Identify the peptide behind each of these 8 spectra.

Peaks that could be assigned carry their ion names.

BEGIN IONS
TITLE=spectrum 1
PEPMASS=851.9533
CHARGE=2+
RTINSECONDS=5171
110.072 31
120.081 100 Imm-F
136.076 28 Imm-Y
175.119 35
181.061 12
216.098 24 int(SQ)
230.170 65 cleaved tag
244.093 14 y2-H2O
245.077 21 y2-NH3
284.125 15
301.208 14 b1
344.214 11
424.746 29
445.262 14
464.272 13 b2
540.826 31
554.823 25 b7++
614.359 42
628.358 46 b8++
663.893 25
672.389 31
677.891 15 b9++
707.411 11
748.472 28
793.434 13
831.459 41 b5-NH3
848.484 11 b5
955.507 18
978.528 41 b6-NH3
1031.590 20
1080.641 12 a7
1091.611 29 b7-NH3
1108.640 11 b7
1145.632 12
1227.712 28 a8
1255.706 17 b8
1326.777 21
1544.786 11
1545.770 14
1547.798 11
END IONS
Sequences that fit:
1. (tmt)-AYLRDFLFVSQD (very strong, 99%)
PTMs: a TMT 6/10/11-plex tag on the N-terminus
Chemical formula: C77[13C]4H120N17[15N]O22
Monoisotopic mass: 1701.8929 Da
Residues the ladder does not order: L3-D5, F6-L7, S10-D12

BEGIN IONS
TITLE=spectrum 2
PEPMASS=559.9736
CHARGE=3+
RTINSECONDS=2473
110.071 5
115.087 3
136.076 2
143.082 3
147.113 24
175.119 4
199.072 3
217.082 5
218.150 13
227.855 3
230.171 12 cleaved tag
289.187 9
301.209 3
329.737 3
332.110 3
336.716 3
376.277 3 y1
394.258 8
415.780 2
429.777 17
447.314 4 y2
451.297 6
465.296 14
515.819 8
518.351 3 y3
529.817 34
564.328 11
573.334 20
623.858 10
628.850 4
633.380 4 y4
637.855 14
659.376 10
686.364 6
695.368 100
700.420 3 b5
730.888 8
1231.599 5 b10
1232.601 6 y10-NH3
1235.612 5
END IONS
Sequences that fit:
1. AK(tmt)EAAESEDAAK(tmt) (strong, 85%)
PTMs: a TMT 6/10/11-plex tag on K2 and a TMT 6/10/11-plex tag on K12
Chemical formula: C65[13C]8H122N16[15N]2O26
Monoisotopic mass: 1676.8987 Da
Residues the ladder does not order: A1-A5, E6-E8

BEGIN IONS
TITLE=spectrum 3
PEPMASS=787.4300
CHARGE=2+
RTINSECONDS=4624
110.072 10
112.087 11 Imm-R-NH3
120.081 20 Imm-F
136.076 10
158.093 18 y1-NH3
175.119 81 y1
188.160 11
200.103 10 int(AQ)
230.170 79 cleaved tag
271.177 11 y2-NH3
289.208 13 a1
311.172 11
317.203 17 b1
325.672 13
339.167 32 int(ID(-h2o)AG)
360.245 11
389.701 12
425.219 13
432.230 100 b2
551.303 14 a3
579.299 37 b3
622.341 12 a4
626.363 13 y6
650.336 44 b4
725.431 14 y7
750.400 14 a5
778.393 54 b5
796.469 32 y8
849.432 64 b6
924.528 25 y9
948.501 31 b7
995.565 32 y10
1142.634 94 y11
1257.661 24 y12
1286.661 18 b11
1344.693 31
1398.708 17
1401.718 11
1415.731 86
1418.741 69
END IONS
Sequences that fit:
1. (tmt)-SDFAQAVID(-h2o)AGLR (strong, 85%)
PTMs: a TMT 6/10/11-plex tag on the N-terminus and dehydration on D9
Chemical formula: C67[13C]4H113N18[15N]O21
Monoisotopic mass: 1572.8463 Da
Residues the ladder does not order: I8-G11

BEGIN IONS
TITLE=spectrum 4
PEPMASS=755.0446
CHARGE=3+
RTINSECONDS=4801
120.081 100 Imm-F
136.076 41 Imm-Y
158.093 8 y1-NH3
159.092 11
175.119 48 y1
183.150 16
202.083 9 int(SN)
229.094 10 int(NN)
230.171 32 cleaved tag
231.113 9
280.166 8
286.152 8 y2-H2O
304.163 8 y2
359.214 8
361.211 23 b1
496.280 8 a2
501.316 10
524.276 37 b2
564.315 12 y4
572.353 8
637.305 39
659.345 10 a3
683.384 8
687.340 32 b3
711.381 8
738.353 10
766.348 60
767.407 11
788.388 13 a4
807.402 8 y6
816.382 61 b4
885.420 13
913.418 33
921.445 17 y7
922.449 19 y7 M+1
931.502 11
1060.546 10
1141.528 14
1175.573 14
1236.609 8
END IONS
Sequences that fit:
1. (tmt)-MYYEPLSNINNEFIER picked at isotope +2 (very strong, 99%)
PTMs: a TMT 6/10/11-plex tag on the N-terminus
Chemical formula: C99[13C]4H154N23[15N]O31S
Monoisotopic mass: 2260.1037 Da
Residues the ladder does not order: P5-I9, N11-E12, F13-I14

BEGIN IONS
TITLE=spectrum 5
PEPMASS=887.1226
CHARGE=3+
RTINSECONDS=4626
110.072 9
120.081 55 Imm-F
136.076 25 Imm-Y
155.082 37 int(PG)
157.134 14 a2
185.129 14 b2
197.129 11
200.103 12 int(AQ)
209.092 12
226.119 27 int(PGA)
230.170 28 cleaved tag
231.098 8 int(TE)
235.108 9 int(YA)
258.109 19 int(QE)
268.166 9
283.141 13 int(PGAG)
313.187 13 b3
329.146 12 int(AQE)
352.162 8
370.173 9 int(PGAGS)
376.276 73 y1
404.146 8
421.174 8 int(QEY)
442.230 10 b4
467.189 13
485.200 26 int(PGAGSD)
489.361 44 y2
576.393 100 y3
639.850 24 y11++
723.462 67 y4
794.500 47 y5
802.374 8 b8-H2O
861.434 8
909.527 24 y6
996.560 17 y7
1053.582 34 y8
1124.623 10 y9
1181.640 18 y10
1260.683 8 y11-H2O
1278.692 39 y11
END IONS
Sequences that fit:
1. LAQEYAGSFALTEPGAGSDAFSLK(tmt) (very strong, 99%)
PTMs: a TMT 6/10/11-plex tag on K24
Chemical formula: C117[13C]4H184N27[15N]O39
Monoisotopic mass: 2658.3380 Da
Residues the ladder does not order: L1-A2, Y5-E13

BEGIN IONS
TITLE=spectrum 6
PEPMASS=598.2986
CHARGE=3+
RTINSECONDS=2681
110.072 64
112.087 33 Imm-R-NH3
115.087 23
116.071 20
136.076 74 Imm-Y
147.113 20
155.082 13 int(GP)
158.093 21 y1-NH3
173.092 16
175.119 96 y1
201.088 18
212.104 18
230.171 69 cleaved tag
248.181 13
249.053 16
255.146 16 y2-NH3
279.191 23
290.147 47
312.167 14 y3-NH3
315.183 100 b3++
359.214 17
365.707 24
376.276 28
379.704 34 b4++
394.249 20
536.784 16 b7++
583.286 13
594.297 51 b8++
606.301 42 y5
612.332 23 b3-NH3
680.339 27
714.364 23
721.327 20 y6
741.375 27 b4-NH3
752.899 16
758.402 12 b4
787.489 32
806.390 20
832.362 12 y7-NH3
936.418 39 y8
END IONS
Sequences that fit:
1. (tmt)-RQDEVSQDYNGPR (very strong, 99%)
PTMs: a TMT 6/10/11-plex tag on the N-terminus
Chemical formula: C71[13C]4H118N23[15N]O27
Monoisotopic mass: 1791.8703 Da
Residues the ladder does not order: R1-D3, S6-Q7, Y9-P12

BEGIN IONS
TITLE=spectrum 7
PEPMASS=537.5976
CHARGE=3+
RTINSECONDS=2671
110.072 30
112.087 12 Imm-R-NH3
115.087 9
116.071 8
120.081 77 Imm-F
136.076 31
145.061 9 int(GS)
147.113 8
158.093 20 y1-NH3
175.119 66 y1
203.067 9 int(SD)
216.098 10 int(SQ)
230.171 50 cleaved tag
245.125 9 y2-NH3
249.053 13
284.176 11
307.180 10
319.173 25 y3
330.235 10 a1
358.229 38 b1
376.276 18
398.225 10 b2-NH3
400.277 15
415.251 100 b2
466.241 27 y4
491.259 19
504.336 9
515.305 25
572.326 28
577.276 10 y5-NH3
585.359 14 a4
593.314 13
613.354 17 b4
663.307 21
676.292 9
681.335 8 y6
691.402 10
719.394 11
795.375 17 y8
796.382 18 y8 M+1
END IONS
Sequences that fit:
1. (tmt)-QGPTSDGGSQFGSR picked at isotope +1 (very strong, 99%)
PTMs: a TMT 6/10/11-plex tag on the N-terminus
Chemical formula: C63[13C]4H105N20[15N]O25
Monoisotopic mass: 1608.7695 Da
Residues the ladder does not order: P3-T4, S5-D6, S9-Q10, G12-S13

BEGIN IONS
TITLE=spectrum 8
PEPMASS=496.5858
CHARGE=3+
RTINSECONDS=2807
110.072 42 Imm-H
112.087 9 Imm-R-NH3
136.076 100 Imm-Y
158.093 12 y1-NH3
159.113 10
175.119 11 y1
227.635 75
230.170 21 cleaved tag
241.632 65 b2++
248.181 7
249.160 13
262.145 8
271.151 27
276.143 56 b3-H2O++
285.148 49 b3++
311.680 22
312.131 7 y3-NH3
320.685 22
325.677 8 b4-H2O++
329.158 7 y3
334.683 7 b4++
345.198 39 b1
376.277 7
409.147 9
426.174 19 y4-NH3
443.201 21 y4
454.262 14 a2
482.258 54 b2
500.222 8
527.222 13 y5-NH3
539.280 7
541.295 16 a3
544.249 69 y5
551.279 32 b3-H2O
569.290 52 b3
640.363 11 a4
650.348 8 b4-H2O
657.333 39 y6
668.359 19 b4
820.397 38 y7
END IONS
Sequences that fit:
1. (tmt)-DHSVYLTND(-h2o)GR (strong, 90%)
PTMs: a TMT 6/10/11-plex tag on the N-terminus and dehydration on D9
Chemical formula: C61[13C]4H99N18[15N]O21
Monoisotopic mass: 1486.7367 Da
Residues the ladder does not order: D9-G10

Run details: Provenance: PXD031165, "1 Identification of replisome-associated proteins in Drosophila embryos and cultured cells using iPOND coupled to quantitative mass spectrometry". The sample was taken from Drosophila melanogaster. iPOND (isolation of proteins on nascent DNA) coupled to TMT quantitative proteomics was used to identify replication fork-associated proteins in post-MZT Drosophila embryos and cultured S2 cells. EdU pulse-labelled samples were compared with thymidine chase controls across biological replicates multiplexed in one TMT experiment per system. EdU pulse (about 10 min) or thymidine chase (30 min), formaldehyde fixation, click biotinylation, streptavidin capture; trypsin digestion, TMT10plex labelling, MudPIT LC-MS/MS on Exploris 480 (embryos) or Q Exactive HF (S2 cells), Proteome Discoverer search results. Sample conditions: extract: iPOND streptavidin pull-down of EdU-labelled nascent chromatin; multiplexed conditions: EdU pulse and thymidine chase replicates. The digesting enzyme was trypsin. Ion dissociation was performed by HCD.